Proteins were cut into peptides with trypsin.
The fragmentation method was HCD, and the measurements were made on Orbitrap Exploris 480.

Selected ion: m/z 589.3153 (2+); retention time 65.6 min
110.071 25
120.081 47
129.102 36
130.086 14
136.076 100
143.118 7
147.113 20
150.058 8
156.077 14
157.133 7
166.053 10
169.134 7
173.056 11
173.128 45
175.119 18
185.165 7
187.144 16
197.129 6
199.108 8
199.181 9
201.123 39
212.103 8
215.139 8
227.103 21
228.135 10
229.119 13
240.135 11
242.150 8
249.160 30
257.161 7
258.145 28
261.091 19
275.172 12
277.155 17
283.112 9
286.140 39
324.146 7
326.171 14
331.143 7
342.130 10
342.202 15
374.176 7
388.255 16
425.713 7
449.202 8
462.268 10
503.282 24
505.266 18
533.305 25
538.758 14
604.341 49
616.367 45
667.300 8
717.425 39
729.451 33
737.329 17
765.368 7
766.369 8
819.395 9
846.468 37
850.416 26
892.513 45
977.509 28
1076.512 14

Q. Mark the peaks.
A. 175.119 y1, 462.268 y4, 533.305 y5, 604.341 y6, 717.425 y7, 846.468 y8, 977.509 y9, 201.123 b2, 173.128 a2, 374.176 LME internal

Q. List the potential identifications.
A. SLMELAASISR, probability 99%

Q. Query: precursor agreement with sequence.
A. Using the theoretical m/z of 589.3159, one obtains an error of -1.0 ppm.

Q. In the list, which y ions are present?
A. y1, y4, y5, y6, y7, y8 and y9.